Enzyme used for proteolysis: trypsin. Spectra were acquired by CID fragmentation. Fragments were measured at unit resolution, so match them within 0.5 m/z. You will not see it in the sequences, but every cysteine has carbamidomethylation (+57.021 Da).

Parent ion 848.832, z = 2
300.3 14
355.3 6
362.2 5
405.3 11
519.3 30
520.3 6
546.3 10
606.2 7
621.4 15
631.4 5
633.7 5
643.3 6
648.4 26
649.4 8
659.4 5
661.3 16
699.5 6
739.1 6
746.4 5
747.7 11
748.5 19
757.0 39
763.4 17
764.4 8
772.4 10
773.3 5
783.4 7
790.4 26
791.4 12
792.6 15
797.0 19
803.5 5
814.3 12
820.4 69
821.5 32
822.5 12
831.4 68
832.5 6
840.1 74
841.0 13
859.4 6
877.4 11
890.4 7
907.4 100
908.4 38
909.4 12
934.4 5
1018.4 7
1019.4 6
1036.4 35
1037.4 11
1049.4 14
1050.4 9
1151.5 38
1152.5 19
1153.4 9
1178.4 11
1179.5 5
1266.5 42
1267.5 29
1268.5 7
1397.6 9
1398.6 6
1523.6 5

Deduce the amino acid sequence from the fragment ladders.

For the precursor at m/z 848.832 in charge state 2+, the neutral mass is 1695.649 Da.

y-ion ladder, read starting at the C-terminus, from H2O plus a proton (19.018):
y 405.3: +386.3 = residues left unassigned
y 519.3: +114.0 = N
y 648.4: +129.1 = E
y 763.4: +115.0 = D
y 820.4: +57.0 = G
y 907.4: +87.0 = S
y 1036.4: +129.0 = E
y 1151.5: +115.1 = D
y 1266.5: +115.0 = D
y 1397.6: +131.1 = M
Delta (MH+ - last y): 299.1 = perhaps L/I + W (order unknown)

b ladder, starting at 1.007 for a proton, read from the N-terminus:
b 300.3: +299.3 = perhaps L/I + W (order unknown)
b 546.3: +246.0 = perhaps D + M, or F + V, or M(+15.99) + V (order unknown)
b 661.3: +115.0 = D
b 790.4: +129.1 = E
b 877.4: +87.0 = S
b 934.4: +57.0 = G
b 1049.4: +115.0 = D
b 1178.4: +129.0 = E

What the steps support is <299.3>MDDESGDEN<386.3>; they leave the rest open.

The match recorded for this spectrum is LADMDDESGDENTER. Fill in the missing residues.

299.3 Da is LAD, whose residues add up to 299.148.
386.3 Da is TER, whose residues add up to 386.191.
Calculated mass 1695.653 Da; observed 1695.649 Da.

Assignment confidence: near certain
Marked peaks: 405.3 (y3), 519.3 (y4), 648.4 (y5), 763.4 (y6), 820.4 (y7), 907.4 (y8), 1036.4 (y9), 1151.5 (y10), 1266.5 (y11), 1397.6 (y12), 699.5 (y12^2+), 757.0 (y13^2+), 792.6 (y14^2+), 300.3 (b3), 546.3 (b5), 661.3 (b6), 790.4 (b7), 877.4 (b8), 934.4 (b9), 1049.4 (b10), 1178.4 (b11), 631.4 (y5-NH3), 746.4 (y6-NH3), 803.5 (y7-NH3), 890.4 (y8-NH3), 1018.4 (y9-H2O), 783.4 (y14-H2O^2+), 643.3 (b6-H2O), 772.4 (b7-H2O), 859.4 (b8-H2O), 840.1 (precursor-H2O^2+), 520.3 (y4 iso1), 649.4 (y5 iso1), 764.4 (y6 iso1), 791.4 (b7 iso1), 821.5 (y7 iso1), 908.4 (y8 iso1), 1037.4 (y9 iso1), 1050.4 (b10 iso1), 1152.5 (y10 iso1), 1179.5 (b11 iso1), 1267.5 (y11 iso1), 1398.6 (y12 iso1)